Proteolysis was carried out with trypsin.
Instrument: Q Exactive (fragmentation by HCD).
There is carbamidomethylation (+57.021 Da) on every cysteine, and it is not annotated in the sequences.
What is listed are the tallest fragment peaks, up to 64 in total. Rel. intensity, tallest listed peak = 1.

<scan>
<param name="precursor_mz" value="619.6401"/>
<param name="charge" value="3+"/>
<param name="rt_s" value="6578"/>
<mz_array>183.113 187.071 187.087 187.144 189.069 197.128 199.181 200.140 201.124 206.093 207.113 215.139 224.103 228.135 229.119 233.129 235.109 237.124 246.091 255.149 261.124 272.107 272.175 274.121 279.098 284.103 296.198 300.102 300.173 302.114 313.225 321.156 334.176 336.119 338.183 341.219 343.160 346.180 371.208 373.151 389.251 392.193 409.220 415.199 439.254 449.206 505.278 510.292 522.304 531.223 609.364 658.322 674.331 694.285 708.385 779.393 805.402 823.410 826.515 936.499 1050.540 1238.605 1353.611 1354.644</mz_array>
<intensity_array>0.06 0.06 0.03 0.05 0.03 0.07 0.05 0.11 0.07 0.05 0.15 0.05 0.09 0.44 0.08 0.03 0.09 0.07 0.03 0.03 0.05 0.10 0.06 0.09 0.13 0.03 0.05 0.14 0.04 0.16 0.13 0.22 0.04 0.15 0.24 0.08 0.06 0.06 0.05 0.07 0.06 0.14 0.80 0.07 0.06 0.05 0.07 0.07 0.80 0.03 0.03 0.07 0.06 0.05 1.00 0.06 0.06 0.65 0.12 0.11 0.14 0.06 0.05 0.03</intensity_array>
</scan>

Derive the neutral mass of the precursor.
1855.898 Da, from (m/z − 1.00728) × 3.

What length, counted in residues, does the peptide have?
It contains 16 residues.

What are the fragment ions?
338.183 -> y2 +YR; 409.220 -> y3 +A; 522.304 -> y4 +L; 708.385 -> y5 +W; 823.410 -> y6 +D; 936.499 -> y7 +L; 1050.540 -> y8 +N; 1238.605 -> y10 +GM; 228.135 -> b3 +AVG; 341.219 -> b4 +L; 321.156 -> y2-NH3; 392.193 -> y3-NH3; 505.278 -> y4-NH3; 346.180 -> y5-NH3(2+); 805.402 -> y6-H2O; 658.322 -> b7-H2O; 200.140 -> a3; 313.225 -> a4; 189.069 -> int. GM; 201.124 -> int. LD-CO; 207.113 -> int. AY-CO; 229.119 -> int. LD; 235.109 -> int. AY; 246.091 -> int. MN; 272.175 -> int. WL-CO; 274.121 -> int. DW-CO; 279.098 -> int. YD; 300.173 -> int. WL; 302.114 -> int. DW; 334.176 -> int. GLY; 336.119 -> int. YDG; 343.160 -> int. NLD; 371.208 -> int. WLA; 415.199 -> int. LDW; 449.206 -> int. GLYD

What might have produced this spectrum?
AVGLYDGMNLDWLAYR
Conf.: 0.99